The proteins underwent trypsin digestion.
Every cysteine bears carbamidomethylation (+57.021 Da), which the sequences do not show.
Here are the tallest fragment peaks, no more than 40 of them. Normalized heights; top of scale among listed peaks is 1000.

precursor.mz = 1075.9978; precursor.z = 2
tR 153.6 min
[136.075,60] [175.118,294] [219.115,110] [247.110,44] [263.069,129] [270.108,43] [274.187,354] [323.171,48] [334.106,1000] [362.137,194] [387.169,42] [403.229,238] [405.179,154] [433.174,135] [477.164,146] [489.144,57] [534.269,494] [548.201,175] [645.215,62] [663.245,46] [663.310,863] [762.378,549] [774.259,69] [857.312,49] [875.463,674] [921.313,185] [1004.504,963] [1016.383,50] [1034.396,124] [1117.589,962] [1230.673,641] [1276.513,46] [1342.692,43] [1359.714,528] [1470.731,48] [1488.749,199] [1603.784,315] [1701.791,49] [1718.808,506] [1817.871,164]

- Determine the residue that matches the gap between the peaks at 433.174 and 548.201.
  Taking the difference yields 115.027, in agreement with aspartate (D), residue mass 115.027.

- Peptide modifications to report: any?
  Yes, this peptide carries oxidation on M3.

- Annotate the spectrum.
  175.118 y1 +R
274.187 y2 +V
403.229 y3 +E
534.269 y4 +M
663.310 y5 +E
762.378 y6 +V
875.463 y7 +L
1004.504 y8 +E
1117.589 y9 +L
1230.673 y10 +L
1359.714 y11 +E
1488.749 y12 +E
1603.784 y13 +D
1718.808 y14 +D
1817.871 y15 +V
334.106 b3 +ADM[+15.9949]
433.174 b4 +V
548.201 b5 +D
921.313 b8 +DEE
1034.396 b9 +L
1276.513 b11 +LE
1342.692 y11-NH3
1701.791 y14-NH3
270.108 b3-CH4SO
645.215 b6-H2O
774.259 b7-H2O
857.312 b8-CH4SO
1016.383 b9-H2O
405.179 a4
219.115 int(M[+15.9949]V-CO)
247.110 int(M[+15.9949]V)
263.069 int(DM[+15.9949])
362.137 int(DM[+15.9949]V)
477.164 int(DM[+15.9949]VD)
489.144 int(DDEE)

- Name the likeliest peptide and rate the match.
  ADM[+15.9949]VDDEELLELVEMEVR, firm, 99%

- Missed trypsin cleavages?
  None were missed.

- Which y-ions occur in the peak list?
  y1, y2, y3, y4, y5, y6, y7, y8, y9, y10, y11, y12, y13, y14 and y15.

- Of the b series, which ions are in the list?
  b3, b4, b5, b8, b9 and b11.